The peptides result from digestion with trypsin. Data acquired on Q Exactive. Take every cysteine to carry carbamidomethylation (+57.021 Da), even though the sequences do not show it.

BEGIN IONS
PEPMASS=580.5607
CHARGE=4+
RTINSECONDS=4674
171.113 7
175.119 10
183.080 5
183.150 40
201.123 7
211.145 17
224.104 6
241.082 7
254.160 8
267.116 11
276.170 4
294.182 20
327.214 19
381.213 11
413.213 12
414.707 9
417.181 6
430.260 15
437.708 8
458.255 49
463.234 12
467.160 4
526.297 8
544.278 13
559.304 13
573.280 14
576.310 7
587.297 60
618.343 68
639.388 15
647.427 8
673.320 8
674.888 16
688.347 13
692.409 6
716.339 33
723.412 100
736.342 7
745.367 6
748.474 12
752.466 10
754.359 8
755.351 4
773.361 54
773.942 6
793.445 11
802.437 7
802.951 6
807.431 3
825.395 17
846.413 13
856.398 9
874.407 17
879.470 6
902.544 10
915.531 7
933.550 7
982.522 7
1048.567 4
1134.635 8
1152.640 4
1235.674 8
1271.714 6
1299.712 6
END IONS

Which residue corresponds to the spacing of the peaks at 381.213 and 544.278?
The separation is 163.065, consistent with tyrosine (Y) at residue mass 163.063.

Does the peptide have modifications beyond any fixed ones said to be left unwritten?
Negative.

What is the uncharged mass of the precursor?
2318.214 Da = 4 × (m/z − 1.00728).

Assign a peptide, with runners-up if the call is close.
  RLGMEEGTPLPRPIVEYSFK	secure

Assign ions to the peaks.
171.113 -> internal LG | 183.150 -> internal PL-CO | 211.145 -> internal PL | 254.160 -> internal PR | 276.170 -> y2-H2O | 294.182 -> y2 | 327.214 -> b3 | 381.213 -> y3 | 430.260 -> a4 | 437.708 -> b8^2 | 458.255 -> b4 | 544.278 -> y4 | 559.304 -> a5 | 587.297 -> b5 | 618.343 -> y10^2 | 673.320 -> y5 | 674.888 -> y11^2 | 688.347 -> a6 | 692.409 -> internal PRPIVE | 716.339 -> b6 | 723.412 -> y12^2 | 745.367 -> a7 | 755.351 -> b7-H2O | 773.361 -> b7 | 773.942 -> y13^2 | 793.445 -> y14-H2O^2 | 846.413 -> a8 | 856.398 -> b8-H2O | 874.407 -> b8 | 879.470 -> b16-H2O^2 | 982.522 -> y8 | 1235.674 -> y10

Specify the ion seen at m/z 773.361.
The peak at m/z 773.361 is assigned to b7, which represents the first 7 residues (RLGMEEG), charge 1+.